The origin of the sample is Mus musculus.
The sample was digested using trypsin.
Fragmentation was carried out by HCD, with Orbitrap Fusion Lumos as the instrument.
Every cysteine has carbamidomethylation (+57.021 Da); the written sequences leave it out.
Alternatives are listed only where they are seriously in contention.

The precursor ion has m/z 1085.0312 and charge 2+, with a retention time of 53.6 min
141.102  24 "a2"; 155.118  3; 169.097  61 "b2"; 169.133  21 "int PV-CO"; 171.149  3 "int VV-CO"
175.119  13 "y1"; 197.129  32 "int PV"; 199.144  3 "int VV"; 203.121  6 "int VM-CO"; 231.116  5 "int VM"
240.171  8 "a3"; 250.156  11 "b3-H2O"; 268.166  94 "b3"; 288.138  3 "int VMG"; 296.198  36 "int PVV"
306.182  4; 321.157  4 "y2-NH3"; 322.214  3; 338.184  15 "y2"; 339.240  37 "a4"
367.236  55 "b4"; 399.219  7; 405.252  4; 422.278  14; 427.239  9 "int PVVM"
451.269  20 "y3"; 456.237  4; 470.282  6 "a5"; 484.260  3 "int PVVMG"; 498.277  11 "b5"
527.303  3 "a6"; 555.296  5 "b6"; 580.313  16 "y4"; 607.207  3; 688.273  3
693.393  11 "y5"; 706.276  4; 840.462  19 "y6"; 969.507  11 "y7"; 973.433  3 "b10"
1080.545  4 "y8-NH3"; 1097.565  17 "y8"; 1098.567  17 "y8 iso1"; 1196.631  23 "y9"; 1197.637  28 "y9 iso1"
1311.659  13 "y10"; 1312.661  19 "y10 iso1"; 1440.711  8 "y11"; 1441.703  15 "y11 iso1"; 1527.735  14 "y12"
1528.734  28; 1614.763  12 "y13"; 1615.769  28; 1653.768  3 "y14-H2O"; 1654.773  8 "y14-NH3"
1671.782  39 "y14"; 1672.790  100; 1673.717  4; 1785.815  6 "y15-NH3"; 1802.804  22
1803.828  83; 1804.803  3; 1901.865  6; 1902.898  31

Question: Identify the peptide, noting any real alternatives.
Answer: APVVMGSSEDVQEFLEIYR
Reliability: almost certain

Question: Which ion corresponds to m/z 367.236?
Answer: Peak at m/z 367.236, assigned b4: the first 4 residues (APVV), charge 1+.

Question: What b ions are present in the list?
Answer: b2, b3, b4, b5, b6 and b10.